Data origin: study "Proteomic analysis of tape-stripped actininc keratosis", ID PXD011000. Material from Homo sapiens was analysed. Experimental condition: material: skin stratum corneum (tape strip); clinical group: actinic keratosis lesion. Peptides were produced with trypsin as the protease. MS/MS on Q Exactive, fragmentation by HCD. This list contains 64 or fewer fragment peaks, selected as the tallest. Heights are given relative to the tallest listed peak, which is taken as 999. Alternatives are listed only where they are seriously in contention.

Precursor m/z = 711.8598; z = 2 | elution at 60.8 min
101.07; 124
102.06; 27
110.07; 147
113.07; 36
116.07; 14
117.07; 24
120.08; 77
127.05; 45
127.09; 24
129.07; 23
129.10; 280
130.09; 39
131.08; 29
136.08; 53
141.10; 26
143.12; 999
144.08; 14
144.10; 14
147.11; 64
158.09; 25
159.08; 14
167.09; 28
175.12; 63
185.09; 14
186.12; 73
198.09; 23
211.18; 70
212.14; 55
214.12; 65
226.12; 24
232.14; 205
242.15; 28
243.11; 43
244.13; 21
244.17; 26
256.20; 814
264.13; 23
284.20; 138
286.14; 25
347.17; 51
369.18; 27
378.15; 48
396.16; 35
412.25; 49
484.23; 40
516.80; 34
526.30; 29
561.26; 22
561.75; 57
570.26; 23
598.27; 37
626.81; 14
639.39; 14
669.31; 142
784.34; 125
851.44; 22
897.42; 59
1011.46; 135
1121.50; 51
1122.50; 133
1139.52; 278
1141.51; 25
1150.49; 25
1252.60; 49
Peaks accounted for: [(175.12, "y1 +R"), (232.14, "y2 +G"), (347.17, "y3 +D"), (484.23, "y4 +H"), (598.27, "y5 +N"), (669.31, "y6 +A"), (784.34, "y7 +D"), (897.42, "y8 +L"), (1011.46, "y9 +N"), (1139.52, "y10 +Q"), (570.26, "y10++"), (1252.60, "y11 +I"), (626.81, "y11++"), (284.20, "b2 +[Carbamidomethyl]-LI"), (412.25, "b3 +Q"), (526.30, "b4 +N"), (639.39, "b5 +L"), (158.09, "y1-NH3"), (1121.50, "y10-H2O"), (1122.50, "y10-NH3"), (561.26, "y10-H2O++"), (561.75, "y10-NH3++"), (143.12, "a1"), (256.20, "a2"), (242.15, "internal IQ"), (243.11, "internal QN"), (101.07, "Q immonium"), (110.07, "H immonium")]
Sequence: [Carbamidomethyl]-LIQNLDANHDGR
Posterior probability: 80%
Also possible: other 20%
Measured neutral mass: 1421.705 Da